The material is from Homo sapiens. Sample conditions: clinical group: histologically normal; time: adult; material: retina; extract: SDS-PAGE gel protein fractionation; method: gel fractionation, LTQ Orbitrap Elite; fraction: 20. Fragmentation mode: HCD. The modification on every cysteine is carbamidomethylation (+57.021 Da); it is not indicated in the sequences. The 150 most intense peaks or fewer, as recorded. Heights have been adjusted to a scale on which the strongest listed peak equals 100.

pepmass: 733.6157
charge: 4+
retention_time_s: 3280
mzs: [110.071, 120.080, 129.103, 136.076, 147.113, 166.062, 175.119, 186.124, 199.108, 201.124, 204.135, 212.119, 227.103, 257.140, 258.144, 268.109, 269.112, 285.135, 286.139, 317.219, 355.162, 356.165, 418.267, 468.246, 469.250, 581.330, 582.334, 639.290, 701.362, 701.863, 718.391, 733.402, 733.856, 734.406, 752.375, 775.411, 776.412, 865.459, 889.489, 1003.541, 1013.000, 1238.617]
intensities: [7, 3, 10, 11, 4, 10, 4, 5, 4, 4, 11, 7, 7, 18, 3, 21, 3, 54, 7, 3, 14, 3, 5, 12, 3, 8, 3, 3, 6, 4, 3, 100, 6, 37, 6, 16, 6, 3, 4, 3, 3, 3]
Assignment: FHPEQLITGKEDAAN(+0.98)NYARGHYTIGK, 0.45 or FHPEQLITGKEDAANN(+0.98)YARGHYTIGK, 0.40 or anything else, 0.15
Neutral mass: 2930.434 Da
Fragment assignments for the first candidate:
285.14	b2
257.14	a2
775.41	y7
355.16	int(PEQ)
468.25	int(PEQL)
204.14	y2
136.08	immonium Y
129.10	y1-H2O
581.33	y5
227.10	int(PE)
286.14	b2 isotope
110.07	immonium H
701.36	y6-NH3
776.41	y7 isotope
752.38	b6
418.27	y4
186.12	y2-H2O
201.12	y4-NH3++
147.11	y1
199.11	int(PE-CO)
120.08	immonium F
317.22	y3
718.39	y6
258.14	int(KE)
865.46	b7
639.29	b5
582.33	y5 isotope
356.17	int(PEQ) isotope
469.25	int(PEQL) isotope